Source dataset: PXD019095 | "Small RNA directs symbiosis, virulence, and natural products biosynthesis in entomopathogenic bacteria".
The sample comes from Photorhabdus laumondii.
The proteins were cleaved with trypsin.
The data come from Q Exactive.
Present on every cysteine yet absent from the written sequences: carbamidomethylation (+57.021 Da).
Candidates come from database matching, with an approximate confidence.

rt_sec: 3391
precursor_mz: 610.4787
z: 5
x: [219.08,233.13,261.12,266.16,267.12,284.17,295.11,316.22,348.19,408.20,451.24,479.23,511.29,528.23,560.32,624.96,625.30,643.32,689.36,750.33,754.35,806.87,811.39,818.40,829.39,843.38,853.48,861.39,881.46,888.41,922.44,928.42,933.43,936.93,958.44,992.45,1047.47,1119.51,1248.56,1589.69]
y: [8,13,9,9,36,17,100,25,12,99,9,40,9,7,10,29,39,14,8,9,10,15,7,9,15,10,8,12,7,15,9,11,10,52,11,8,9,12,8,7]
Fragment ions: 284.17 y_2 +HK, 560.32 y_4 +YL, 689.36 y_5 +E, 818.40 y_6 +E, 933.43 y_7 +D, 1119.51 y_8 +W, 1248.56 y_9 +E, 750.33 y_11²⁺ +NH, 806.87 y_12²⁺ +L, 888.41 y_13²⁺ +Y, 936.93 y_14²⁺ +P, 624.96 y_14³⁺, 219.08 b_2 +SM, 861.39 b_8, 1047.47 b_9 +W, 266.16 y_2-H2O, 928.42 y_14-NH3²⁺, 992.45 y_15-H2O²⁺, 843.38 b_8-H2O, 754.35 int(PYLNHE), 625.30 y_14³⁺ isotope
Top candidate: SMGLHSFTWEPYLNHEWDEEYLHK - near certain
Formula: C141H190N34O41S
Calculated monoisotopic mass: 3047.3548 Da
Error: +0.7 ppm
Intensity explained: 41%
Bond coverage: 14 of 23
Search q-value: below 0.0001
Source protein: 2-oxoglutarate dehydrogenase E1 component (sucA, A0A6L9JM94)
Neutral mass: 3047.357 Da
Residues whose order the peaks leave open: S1-M2, G3-T8, N14-H15, Y21-L22, H23-K24